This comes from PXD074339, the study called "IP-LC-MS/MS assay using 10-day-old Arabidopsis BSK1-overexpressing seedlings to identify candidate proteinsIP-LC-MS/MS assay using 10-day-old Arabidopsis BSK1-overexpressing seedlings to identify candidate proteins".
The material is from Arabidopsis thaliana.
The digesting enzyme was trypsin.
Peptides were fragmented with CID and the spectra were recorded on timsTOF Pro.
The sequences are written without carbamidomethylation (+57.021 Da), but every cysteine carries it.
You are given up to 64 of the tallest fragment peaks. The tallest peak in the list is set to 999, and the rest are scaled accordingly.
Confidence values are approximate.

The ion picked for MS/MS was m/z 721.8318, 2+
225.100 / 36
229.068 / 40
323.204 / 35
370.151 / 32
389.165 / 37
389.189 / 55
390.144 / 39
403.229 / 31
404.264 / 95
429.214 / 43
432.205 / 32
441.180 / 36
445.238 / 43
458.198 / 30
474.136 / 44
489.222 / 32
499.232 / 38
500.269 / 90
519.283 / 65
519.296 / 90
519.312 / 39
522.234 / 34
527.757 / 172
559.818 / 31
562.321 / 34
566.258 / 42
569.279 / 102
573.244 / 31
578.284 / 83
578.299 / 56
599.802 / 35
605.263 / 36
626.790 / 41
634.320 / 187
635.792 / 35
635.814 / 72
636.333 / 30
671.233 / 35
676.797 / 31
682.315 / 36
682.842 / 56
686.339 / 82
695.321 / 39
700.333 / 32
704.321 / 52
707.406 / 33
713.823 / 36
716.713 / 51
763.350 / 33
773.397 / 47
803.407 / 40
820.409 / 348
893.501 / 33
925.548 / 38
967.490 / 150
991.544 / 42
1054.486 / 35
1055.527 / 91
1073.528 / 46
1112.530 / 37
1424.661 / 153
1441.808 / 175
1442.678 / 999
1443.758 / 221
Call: ATDTSFWDDRTK - 99%
Chemical formula: C62H91N17O23
Theoretical neutral mass: 1441.6474 Da
Error: +1.2 ppm
Intensity explained: 27%
Backbone bonds with an ion: 7 of 11
Order taken from the database: A1-T2, S5-F6, R10-K12
Ion assignments:
b4	389.165
y3	404.264
b5-H2O	458.198
y4	519.283
TSFW internal	522.234
y8++	527.757
y9-H2O++	569.279
WDDR internal	573.244
y9++	578.284
b6-H2O	605.263
y10-H2O++	626.790
y5	634.320
y10++	635.792
y6	820.409
y8	1054.486